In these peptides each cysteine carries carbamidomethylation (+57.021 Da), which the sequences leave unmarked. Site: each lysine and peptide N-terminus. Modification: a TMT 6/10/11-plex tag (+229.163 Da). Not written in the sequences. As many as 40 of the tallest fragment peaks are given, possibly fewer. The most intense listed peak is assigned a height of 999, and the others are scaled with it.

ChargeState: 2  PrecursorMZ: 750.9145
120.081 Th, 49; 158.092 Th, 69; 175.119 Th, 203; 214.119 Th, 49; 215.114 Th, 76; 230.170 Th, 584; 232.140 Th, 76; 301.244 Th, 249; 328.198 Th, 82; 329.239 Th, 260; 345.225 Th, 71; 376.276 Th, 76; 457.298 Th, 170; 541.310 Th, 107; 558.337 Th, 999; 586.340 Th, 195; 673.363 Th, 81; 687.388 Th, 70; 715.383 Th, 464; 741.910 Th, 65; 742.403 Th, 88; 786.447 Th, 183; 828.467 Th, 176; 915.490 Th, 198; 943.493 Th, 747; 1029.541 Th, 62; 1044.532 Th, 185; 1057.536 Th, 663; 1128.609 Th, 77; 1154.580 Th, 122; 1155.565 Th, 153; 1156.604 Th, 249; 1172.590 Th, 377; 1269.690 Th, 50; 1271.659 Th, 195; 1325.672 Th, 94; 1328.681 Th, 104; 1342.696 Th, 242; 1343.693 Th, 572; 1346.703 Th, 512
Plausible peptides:
  VQEEIDNVIGR [99%]
Formula: C61[13C]4H110N17[15N]O22 | Mass error: -0.1 ppm | Share of listed intensity explained: 80% | Bond coverage: 10 of 10 | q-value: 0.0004 | Order not fixed by the main ion series: none
What each peak is:
- 158.092: y1-NH3
- 175.119: y1
- 214.119: internal-NV
- 215.114: y2-NH3
- 230.170: tag ion
- 232.140: y2
- 301.244: a1
- 328.198: y3-NH3
- 329.239: b1
- 345.225: y3
- 457.298: b2
- 541.310: y5-NH3
- 558.337: y5
- 586.340: b3
- 673.363: y6
- 687.388: a4
- 715.383: b4
- 741.910: parent-H2O++
- 742.403: parent-NH3++
- 786.447: y7
- 828.467: b5
- 915.490: y8
- 943.493: b6
- 1029.541: a7
- 1044.532: y9
- 1057.536: b7
- 1128.609: a8
- 1154.580: y10-H2O
- 1155.565: y10-NH3
- 1156.604: b8
- 1172.590: y10
- 1269.690: b9

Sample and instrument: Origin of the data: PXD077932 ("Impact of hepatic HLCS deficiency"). Organism of origin: Mus musculus. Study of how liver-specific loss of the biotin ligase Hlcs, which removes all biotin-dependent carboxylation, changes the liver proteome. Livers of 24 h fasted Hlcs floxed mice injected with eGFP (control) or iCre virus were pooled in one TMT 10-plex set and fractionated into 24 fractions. Recorded for this sample: run type: fraction series; material: liver; genotype: Hlcs floxed; time: 24 h fasted; tmt mix: eGFP-injected control and iCre-injected Hlcs liver knockout; fraction: 19. Digest: trypsin. Instrument: Orbitrap Fusion Lumos; fragmentation: HCD.